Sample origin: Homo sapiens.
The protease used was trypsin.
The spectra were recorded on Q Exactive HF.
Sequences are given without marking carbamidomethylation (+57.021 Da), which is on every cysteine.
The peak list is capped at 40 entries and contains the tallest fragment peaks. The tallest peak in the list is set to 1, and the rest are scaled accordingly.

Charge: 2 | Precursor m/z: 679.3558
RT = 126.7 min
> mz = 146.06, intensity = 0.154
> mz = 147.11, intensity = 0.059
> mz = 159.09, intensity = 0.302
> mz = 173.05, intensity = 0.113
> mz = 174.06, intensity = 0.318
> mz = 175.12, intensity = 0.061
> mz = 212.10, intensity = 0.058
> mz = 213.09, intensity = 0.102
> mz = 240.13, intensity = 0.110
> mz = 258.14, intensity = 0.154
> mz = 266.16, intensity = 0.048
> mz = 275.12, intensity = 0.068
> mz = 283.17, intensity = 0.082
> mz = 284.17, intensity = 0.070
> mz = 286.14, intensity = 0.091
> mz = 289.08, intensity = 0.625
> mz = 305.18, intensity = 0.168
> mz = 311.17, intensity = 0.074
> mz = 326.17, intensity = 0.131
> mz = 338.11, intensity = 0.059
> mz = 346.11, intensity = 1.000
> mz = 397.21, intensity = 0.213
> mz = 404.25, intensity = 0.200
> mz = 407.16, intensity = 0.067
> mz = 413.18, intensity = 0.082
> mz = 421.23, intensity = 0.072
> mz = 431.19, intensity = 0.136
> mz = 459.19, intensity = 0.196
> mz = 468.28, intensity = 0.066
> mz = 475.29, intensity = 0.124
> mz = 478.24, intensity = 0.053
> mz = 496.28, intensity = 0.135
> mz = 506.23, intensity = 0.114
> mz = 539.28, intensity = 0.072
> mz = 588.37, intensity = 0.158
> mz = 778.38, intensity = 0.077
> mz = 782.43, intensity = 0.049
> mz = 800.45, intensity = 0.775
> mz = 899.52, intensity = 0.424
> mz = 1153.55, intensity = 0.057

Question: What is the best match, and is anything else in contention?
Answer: [Acetyl]-MDGIVPDIAVGTK
Reliability: 0.99

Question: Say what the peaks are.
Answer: b3 346.11, y8 800.45, b2 289.08, y9 899.52, b1 174.06, internal PDIA 397.21, y4 404.25, b4 459.19, y3 305.18, y6 588.37, internal VGT 258.14, a1 146.06, a4 431.19, internal PDIAV 496.28, internal PDI 326.17, y5 475.29, internal DG 173.05, internal VGT-H2O 240.13, internal PD 213.09, internal DGI 286.14, y1 147.11, y8-H2O 782.43

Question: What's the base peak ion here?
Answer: Peak m/z 346.11 -> b3: the first 3 residues (MDG), charge 1+.